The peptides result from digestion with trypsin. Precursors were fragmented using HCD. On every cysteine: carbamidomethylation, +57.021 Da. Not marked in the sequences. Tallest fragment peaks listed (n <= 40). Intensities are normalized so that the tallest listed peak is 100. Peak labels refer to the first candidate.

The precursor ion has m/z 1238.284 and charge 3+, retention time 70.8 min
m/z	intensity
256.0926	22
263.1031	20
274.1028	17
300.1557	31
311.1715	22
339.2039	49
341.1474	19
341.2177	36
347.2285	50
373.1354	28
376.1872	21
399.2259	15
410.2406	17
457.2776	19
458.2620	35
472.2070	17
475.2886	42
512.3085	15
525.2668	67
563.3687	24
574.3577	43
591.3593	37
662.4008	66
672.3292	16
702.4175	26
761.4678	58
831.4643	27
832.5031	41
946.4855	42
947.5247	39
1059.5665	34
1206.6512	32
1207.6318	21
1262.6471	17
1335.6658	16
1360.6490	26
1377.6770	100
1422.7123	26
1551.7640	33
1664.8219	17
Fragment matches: {"256.0926": "internal-ADS-H2O", "263.1031": "internal-DF", "274.1028": "internal-ADS", "300.1557": "internal-LAD", "339.2039": "internal-PQL", "341.1474": "internal-DPQ", "341.2177": "b3", "347.2285": "y3", "373.1354": "internal-DEQ", "376.1872": "internal-DFI", "410.2406": "internal-PQLA", "457.2776": "y4-H2O", "458.2620": "y4-NH3", "472.2070": "internal-DEQV", "475.2886": "y4", "525.2668": "internal-PQLAD", "563.3687": "a5", "574.3577": "y5", "591.3593": "b5", "662.4008": "b6", "702.4175": "y6", "761.4678": "b7", "831.4643": "y7", "832.5031": "b8", "946.4855": "y8", "947.5247": "b9", "1059.5665": "y9", "1206.6512": "y10", "1262.6471": "b12", "1335.6658": "y11", "1360.6490": "b13-NH3", "1377.6770": "b13", "1422.7123": "y12", "1551.7640": "y13", "1664.8219": "y14"}
Candidate sequences:
1. LLNLHAVADSNNDPQLADFIESEFLDEQVQSIK - 99%
Formula: C163H254N42O57
Cleavages seen: 20 of 32
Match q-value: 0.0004
Measured neutral mass: 3711.830 Da